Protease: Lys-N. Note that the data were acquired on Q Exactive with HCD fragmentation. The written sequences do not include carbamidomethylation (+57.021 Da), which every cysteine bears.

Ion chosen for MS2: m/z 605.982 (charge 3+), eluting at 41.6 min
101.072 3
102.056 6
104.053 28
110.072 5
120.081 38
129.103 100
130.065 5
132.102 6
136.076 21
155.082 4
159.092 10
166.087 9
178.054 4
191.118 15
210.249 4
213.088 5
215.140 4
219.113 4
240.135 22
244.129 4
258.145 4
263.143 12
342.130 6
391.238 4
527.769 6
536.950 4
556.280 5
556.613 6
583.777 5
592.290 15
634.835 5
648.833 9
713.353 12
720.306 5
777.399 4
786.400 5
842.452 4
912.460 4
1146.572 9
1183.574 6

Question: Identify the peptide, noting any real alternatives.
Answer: KDQNRLSPDEIEKMI - 99%

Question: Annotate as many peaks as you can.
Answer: 132.102 = y1+; 263.143 = y2+; 391.238 = y3+; 244.129 = b2+; 842.452 = b7+; 527.769 = b9++; 1183.574 = b10+; 592.290 = b10++; 648.833 = b11++; 713.353 = b12++; 777.399 = b13++; 583.777 = b10-NH3++; 342.130 = internal PDE; 101.072 = Q immonium; 102.056 = E immonium; 104.053 = M immonium

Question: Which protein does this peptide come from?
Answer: BiP (A0A1I8H5I1), residues 547 to 561 (other genes whose proteins hold it: 3).

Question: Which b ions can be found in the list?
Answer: b2, b7, b9, b10, b11, b12 and b13.

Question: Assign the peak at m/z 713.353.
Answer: Ion: b12++. m/z: 713.353. Corresponds to the first 12 residues (KDQNRLSPDEIE), charge 2+.